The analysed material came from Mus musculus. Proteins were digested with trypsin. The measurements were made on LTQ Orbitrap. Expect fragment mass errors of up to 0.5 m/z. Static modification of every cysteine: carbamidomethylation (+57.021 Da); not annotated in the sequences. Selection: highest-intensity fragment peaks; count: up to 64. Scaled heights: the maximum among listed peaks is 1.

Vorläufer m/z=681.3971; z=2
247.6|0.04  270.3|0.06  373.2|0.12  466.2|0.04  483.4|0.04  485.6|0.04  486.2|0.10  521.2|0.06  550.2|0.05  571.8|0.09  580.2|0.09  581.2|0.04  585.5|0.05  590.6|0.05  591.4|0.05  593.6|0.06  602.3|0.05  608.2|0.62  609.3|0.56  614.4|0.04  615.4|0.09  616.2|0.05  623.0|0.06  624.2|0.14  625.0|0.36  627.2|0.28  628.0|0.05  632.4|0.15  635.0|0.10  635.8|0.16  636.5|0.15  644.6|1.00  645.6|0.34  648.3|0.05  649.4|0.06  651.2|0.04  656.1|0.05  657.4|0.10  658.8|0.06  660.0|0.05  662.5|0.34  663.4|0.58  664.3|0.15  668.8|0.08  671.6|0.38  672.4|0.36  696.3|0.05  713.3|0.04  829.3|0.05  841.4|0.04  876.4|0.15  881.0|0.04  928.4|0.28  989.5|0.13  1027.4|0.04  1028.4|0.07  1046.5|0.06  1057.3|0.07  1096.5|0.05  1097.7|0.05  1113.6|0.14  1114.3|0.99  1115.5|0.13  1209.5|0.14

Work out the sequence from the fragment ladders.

Precursor m/z = 681.3971, charge = 2+, neutral mass = 1360.780 Da.

Reading from the C-terminal end, the y series starts at water plus a proton (19.018):
y? 373.2: +354.2 = a gap (residues unknown)
y? 486.2: +113.0 = L/I
y? 585.5: +99.3 = V
y? 713.3: +127.8 = K/Q
y? 841.4: +128.1 = K/Q
y? 928.4: +87.0 = S
y? 1057.3: +128.9 = E
y? 1114.3: +57.0 = G
Last y ion to MH+: 247.5 = perhaps C(+57.02) + S (order unknown)

b ladder as read from the N-terminus, with a proton (1.007) as the base:
b? 521.2: +520.2 = a gap (residues unknown)
b? 649.4: +128.2 = K/Q
b? 876.4: +227.0 = perhaps A + R, or K/Q + V, or L/I + N (order unknown)
b? 989.5: +113.1 = L/I
b? 1046.5: +57.0 = G
b? 1209.5: +163.0 = Y
(MH+ - H2O) less the final b ion: 134.3 = a gap (residues unknown)

Combined: [gap 247.5]GES(K/Q)(K/Q)VLGY[gap 134.3]. These steps give only the mass of each gap. Each L may be isoleucine.

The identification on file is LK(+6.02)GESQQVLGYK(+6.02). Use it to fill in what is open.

247.5 Da is LK(+6.02), whose residues add up to 247.199.
134.3 Da is K(+6.02), whose residues add up to 134.115.
The whole peptide comes to 1360.775 Da, against 1360.780 measured.

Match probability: 0.99
Matched peaks: y3 at 373.2, y4 at 486.2, b5 at 521.2, y5 at 585.5, y11²⁺ at 625.0, b6-NH3 at 632.4, b6 at 649.4, parent-H2O²⁺ at 672.4, y6-NH3 at 696.3, y6 at 713.3, y7 at 841.4, b8 at 876.4, y8 at 928.4, b9 at 989.5, b10-H2O at 1028.4, b10 at 1046.5, y9 at 1057.3, y10-H2O at 1096.5, y10 at 1114.3, y10 iso1 at 1115.5, b11 at 1209.5